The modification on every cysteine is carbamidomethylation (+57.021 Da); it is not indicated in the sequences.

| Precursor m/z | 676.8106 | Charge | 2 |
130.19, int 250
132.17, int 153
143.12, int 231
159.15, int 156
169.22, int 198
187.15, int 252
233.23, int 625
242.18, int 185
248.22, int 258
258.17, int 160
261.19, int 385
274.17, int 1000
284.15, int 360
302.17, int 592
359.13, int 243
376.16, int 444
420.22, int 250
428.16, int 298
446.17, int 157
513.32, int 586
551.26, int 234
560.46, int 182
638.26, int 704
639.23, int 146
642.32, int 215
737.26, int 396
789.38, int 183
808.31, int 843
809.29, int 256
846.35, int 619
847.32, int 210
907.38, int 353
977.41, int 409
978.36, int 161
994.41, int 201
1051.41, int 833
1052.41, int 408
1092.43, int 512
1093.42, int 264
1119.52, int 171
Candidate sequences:
* DWGSVAVSMGDTK: near certain
Mods: none | Molecular formula: C57H89N15O21S | Precursor error: -0.9 ppm | Share of listed intensity explained: 56% | Cleavages seen: 9 of 12 | Source protein: Exosome complex component RRP45 (Rrp45, Q8T4A9) | Protein's organism: Drosophila melanogaster | Residues the ladder does not order: D1-W2, G10-D11, T12-K13
Fragment assignments:
130.19, int 250 y1-NH3
132.17, int 153 n/a
143.12, int 231 n/a
159.15, int 156 Imm-W
169.22, int 198 n/a
187.15, int 252 n/a
233.23, int 625 n/a
242.18, int 185 n/a
248.22, int 258 y2
258.17, int 160 n/a
261.19, int 385 n/a
274.17, int 1000 a2
284.15, int 360 b2-H2O
302.17, int 592 b2
359.13, int 243 b3
376.16, int 444 n/a
420.22, int 250 y4
428.16, int 298 b4-H2O
446.17, int 157 b4
513.32, int 586 n/a
551.26, int 234 y5
560.46, int 182 n/a
638.26, int 704 y6
639.23, int 146 y6 isotope
642.32, int 215 n/a
737.26, int 396 y7
789.38, int 183 n/a
808.31, int 843 y8
809.29, int 256 y8 isotope
846.35, int 619 n/a
847.32, int 210 n/a
907.38, int 353 y9
977.41, int 409 n/a
978.36, int 161 n/a
994.41, int 201 y10
1051.41, int 833 y11
1052.41, int 408 y11 isotope
1092.43, int 512 n/a
1093.42, int 264 n/a
1119.52, int 171 n/a

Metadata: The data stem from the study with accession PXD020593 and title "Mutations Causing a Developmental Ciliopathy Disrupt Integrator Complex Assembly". Species listed for the study: Drosophila melanogaster and Homo sapiens. Conditions of this sample: strain: S2. The digestion used trypsin. The peptides were measured on Orbitrap Fusion. MS2 resolution: low (0.5 m/z tolerance).